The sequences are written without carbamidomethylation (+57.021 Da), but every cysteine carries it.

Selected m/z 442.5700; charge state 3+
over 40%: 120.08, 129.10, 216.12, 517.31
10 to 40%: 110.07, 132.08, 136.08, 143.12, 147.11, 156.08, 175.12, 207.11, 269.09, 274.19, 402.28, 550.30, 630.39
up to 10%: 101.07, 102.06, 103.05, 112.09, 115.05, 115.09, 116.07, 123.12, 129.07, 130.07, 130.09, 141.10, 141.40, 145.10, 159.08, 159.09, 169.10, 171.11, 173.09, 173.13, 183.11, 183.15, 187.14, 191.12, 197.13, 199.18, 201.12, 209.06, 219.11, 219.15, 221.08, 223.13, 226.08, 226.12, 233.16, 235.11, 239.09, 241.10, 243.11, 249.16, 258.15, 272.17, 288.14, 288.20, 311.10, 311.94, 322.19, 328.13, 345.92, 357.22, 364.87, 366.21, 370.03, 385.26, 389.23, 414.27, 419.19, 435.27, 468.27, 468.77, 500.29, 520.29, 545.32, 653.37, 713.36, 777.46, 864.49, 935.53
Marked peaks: 175.12 y1, 274.19 y2, 402.28 y3, 517.31 y4, 630.39 y5, 777.46 y6, 389.23 y6^2, 864.49 y7, 935.53 y8, 468.27 y8^2, 243.11 b2, 385.26 y3-NH3, 500.29 y4-NH3, 226.08 b2-NH3, 101.07 imm(Q), 112.09 imm(R-NH3), 120.08 imm(F), 468.77 y8^2 isotope
Peptide: NQFASFIDKVR picked at isotope +1 (prob. 90%)
Mods: none | Elemental formula: C60H93N17O17 | Matched intensity: 38% | Backbone bonds with an ion: 9 of 10 | Precursor neutral mass: 1324.688 Da (M+1 peak)

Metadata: Species of origin: Homo sapiens. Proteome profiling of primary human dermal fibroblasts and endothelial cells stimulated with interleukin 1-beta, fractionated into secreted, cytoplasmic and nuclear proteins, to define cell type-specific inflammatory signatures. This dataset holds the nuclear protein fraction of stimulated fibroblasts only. Sample conditions: material: fibroblast cells; treatment: interleukin 1-beta; extract: nuclear protein fraction; method: data-dependent LC-MS/MS, Q Exactive, label-free. Acquired with HCD fragmentation.